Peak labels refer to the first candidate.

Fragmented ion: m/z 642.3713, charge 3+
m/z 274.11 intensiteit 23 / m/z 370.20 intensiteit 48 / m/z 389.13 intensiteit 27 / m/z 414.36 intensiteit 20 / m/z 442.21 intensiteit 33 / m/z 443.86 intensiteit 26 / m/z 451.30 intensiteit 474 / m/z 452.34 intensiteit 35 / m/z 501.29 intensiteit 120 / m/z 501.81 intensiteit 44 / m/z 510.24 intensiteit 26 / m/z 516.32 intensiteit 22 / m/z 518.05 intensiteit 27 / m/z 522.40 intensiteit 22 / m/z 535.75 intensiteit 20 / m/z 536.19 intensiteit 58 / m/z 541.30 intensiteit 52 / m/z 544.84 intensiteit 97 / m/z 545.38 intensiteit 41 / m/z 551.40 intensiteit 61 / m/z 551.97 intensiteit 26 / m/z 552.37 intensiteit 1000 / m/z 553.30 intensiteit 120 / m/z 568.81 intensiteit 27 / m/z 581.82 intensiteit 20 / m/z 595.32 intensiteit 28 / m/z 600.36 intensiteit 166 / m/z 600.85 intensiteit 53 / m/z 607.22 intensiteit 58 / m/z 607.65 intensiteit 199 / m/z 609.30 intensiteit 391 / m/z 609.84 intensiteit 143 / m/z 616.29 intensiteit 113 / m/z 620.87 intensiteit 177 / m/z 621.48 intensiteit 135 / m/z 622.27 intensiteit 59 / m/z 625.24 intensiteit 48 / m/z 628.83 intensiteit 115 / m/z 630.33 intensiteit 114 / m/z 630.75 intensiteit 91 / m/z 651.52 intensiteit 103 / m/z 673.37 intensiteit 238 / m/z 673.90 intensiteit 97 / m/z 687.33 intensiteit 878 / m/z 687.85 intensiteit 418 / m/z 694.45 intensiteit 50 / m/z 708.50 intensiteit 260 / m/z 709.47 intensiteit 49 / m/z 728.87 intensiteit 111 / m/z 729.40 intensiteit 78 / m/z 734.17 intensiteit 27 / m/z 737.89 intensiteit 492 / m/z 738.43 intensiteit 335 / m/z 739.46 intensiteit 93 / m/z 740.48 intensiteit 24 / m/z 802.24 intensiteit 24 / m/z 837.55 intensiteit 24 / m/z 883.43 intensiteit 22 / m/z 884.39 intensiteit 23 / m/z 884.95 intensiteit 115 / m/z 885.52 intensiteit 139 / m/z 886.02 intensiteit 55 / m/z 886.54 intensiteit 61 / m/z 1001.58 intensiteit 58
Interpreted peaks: 414.36: a1; 442.21: b1; 451.30: y1; 452.34: y1 13C; 501.29: b6 2+; 541.30: b2; 544.84: b7 2+; 552.37: y2; 553.30: y2 13C; 600.36: b8-H2O 2+; 609.30: b8 2+; 628.83: b9-H2O 2+; 651.52: y3; 687.33: b10 2+; 708.50: y4; 709.47: y4 13C; 728.87: b11-H2O 2+; 737.89: b11 2+; 837.55: y5; 1001.58: b6
Leading candidate: [TMTpro]-HVVVFDSEGVTK[TMTpro] (confidence 0.99)
Elemental formula: C75[13C]14H143N17[15N]4O25
Calculated monoisotopic mass: 1924.0915 Da
Precursor mass error: +0.3 ppm
Cleavages seen: 8 of 11
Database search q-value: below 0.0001
Source protein: Long-chain-fatty-acid--CoA ligase (KY5_2677c, A0A291Q882)
Location: 148-159
Precursor neutral mass: 1924.092 Da
Order not shown by the fragments: V3-D6

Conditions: The sample was sourced from Streptomyces formicae. Sample details: material: whole-cell biomass; medium: SFM agar; time: 5 days growth. The enzyme used for digestion was trypsin. Instrument and fragmentation method: Orbitrap Eclipse, CID. Fragment masses are of low resolution, good to about 0.5 m/z.